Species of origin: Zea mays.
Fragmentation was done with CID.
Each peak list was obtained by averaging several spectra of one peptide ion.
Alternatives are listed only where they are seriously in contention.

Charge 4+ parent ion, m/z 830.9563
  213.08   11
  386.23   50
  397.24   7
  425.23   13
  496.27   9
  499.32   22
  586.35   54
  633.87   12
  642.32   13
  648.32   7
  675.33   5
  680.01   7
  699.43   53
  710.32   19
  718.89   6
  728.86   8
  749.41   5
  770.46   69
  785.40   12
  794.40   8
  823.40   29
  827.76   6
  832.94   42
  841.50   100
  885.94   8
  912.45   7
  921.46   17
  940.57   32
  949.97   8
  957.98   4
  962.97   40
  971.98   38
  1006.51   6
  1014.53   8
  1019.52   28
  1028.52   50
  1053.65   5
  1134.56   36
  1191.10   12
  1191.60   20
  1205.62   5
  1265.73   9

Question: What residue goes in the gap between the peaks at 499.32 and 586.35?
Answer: The distance between the peaks is 87.03, which fits the residue mass of serine (S), 87.03.

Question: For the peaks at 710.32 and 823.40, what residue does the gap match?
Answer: A difference of 113.08 is observed; it matches leucine or isoleucine (L/I), residue mass 113.08.

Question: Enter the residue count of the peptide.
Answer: The peptide is 33 residues long.

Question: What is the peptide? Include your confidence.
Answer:
1. C[+57.0215]AVELHIPTAIHNLGGSATLPDLVAALSLPAAK [0.99]

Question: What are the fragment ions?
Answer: 841.50 y9, 770.46 y8, 586.35 y6, 699.43 y7, 386.23 y4, 1028.52 b20++, 962.97 b19-H2O++, 971.98 b19++, 1134.56 b22++, 940.57 y10, 823.40 b7, 1019.52 b20-H2O++, 499.32 y5, 1191.60 b23++ iso1, 710.32 b6, 921.46 b18++, 425.23 internal PDLV, 1191.10 b23++, 785.40 b14++, 213.08 internal PD, 1265.73 y13, 496.27 internal PDLVA, 728.86 b13++, 794.40 b23+++, 885.94 b17++, 648.32 b19+++, 912.45 b18-H2O++, 1053.65 y11, 1205.62 b11